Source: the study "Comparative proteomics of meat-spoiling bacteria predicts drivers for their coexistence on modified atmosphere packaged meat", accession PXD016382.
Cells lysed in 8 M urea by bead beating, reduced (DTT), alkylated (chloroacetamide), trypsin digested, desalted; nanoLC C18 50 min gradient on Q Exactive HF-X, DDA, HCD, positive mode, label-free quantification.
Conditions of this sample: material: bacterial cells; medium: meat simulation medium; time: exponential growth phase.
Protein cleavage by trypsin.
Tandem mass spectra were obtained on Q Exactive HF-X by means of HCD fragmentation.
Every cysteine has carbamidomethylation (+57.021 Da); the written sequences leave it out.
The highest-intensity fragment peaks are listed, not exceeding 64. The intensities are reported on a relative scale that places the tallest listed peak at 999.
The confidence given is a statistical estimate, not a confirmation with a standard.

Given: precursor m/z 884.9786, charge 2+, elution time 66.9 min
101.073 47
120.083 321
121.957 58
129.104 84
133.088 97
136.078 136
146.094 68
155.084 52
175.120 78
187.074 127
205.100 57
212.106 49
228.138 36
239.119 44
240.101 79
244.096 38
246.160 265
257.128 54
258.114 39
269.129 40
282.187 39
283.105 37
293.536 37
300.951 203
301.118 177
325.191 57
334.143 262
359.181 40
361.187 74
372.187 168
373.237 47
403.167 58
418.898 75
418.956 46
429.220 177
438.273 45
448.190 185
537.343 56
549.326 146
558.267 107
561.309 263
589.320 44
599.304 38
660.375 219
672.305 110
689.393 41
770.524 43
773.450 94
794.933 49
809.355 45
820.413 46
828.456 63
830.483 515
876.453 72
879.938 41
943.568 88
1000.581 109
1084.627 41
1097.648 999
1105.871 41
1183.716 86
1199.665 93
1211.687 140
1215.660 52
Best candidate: Q[-17.0265]IFGENPGLGLVLSDAR
Probability correct: 0.60
Alternative assignments: QIFGEN[-17.0265]PGLGLVLSDAR [0.05]; none of these [0.35]
Neutral mass: 1767.943 Da
Annotation for the leading candidate: 175.120 y1, 246.160 y2, 361.187 y3, 561.309 y5, 660.375 y6, 773.450 y7, 830.483 y8, 943.568 y9, 1000.581 y10, 1097.648 y11, 549.326 y11++, 1211.687 y12, 429.220 b4, 558.267 b5, 672.305 b6, 809.355 b8-NH3, 876.453 p-NH3++, 155.084 PG internal, 187.074 GE internal, 205.100 FG internal, 212.106 NP internal, 228.138 GLG internal, 244.096 EN internal, 269.129 NPG internal, 283.105 GEN-H2O internal, 301.118 GEN internal, 325.191 PGLG internal, 334.143 FGE internal, 438.273 PGLGL internal, 448.190 FGEN internal, 537.343 PGLGLV internal, 120.083 Imm-F